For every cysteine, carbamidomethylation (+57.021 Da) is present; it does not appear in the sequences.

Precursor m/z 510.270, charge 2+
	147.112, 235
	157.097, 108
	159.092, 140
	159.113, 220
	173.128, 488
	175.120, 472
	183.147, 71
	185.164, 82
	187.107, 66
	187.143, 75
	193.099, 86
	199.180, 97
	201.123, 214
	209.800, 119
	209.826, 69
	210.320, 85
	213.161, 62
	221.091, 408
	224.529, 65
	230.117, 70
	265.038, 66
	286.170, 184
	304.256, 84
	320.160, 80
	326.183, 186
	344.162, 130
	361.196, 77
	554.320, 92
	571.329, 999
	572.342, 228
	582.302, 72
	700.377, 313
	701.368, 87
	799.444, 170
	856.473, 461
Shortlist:
- YGVEPLWR [0.99]
Modified residues: none
Formula: C49H70N12O12
Monoisotopic mass: 1018.5236 Da
Explained intensity: 54%
Bond coverage: 6 of 7
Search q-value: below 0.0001
Source protein: Tektin bundle-interacting protein 1 (TEKTIP1, A6NCJ1)
Protein positions: 156-163
Order taken from the database: P5-L6
Fragment annotation:
  157.10 internal GV
  159.09 imm W
  175.12 y1+
  193.10 a2+
  221.09 b2+
  286.17 y4++
  320.16 b3+
  361.20 y2+
  571.33 y4+
  700.38 y5+
  799.44 y6+
  856.47 y7+

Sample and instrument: The material is from Homo sapiens. The sample: material: spermatozoa; clinical group: healthy normozoospermic fertile. Digestion enzyme: trypsin. Instrument | Q Exactive HF.